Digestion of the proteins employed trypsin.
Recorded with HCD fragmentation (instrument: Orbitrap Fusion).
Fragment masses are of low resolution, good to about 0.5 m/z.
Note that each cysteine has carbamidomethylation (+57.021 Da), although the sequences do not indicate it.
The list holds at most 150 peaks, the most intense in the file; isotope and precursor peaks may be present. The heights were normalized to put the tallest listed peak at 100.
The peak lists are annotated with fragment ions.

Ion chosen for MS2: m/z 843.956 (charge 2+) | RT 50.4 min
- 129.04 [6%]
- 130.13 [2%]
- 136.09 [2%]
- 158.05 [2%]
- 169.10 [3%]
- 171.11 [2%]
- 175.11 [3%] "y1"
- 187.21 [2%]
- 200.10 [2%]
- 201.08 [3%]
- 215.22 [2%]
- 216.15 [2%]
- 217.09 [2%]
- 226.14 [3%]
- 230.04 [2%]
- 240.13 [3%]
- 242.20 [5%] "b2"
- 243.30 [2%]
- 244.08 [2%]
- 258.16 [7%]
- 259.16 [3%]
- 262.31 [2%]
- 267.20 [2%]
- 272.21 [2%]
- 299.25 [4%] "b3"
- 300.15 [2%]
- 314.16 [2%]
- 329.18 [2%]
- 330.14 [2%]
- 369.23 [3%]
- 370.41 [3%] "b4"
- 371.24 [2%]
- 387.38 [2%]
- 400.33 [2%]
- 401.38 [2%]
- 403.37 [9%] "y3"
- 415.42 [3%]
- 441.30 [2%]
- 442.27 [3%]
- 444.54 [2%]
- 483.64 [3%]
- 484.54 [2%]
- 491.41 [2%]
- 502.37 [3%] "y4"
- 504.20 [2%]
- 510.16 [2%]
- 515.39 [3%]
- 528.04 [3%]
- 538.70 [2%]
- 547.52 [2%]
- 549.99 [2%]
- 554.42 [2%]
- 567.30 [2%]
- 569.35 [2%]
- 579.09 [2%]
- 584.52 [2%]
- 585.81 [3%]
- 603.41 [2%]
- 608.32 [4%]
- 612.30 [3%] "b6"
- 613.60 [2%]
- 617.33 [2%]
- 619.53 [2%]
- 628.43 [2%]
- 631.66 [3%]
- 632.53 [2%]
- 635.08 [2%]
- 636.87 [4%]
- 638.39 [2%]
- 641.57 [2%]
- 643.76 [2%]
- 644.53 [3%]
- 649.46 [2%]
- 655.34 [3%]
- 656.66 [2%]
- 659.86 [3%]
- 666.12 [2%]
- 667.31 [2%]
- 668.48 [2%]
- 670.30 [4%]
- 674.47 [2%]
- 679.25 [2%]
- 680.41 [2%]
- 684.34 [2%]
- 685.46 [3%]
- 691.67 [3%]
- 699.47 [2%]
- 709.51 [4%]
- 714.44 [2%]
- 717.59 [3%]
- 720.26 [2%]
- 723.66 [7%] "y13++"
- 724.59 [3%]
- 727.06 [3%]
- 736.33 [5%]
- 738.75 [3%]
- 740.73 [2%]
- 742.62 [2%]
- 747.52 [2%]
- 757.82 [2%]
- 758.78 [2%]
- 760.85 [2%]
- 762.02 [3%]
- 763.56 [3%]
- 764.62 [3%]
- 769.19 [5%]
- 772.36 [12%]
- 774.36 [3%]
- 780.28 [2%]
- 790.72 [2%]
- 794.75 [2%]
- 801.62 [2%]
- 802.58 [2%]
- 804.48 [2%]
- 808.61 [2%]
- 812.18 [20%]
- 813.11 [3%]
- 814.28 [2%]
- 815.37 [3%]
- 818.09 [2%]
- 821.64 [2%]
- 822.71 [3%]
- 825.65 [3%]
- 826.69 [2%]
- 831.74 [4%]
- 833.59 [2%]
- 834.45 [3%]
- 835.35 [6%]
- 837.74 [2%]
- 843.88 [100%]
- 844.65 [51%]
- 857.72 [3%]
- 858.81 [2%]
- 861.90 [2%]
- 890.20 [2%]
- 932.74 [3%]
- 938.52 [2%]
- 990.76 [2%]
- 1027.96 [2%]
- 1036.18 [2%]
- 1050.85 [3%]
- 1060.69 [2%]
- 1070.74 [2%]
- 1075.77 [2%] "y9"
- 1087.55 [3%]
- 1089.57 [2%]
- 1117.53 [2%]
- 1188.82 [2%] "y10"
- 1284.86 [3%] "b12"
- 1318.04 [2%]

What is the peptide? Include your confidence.
LQGAEIAM[Oxidation]INKVPMR 99%

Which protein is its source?
D-2-hydroxyacid dehydrogenase (KEC54_10190, A0AAX3WJW5), residues 42 to 56; number of other genes with the same peptide: 1.

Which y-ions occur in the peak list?
y1, y3, y4, y9, y10 and y13.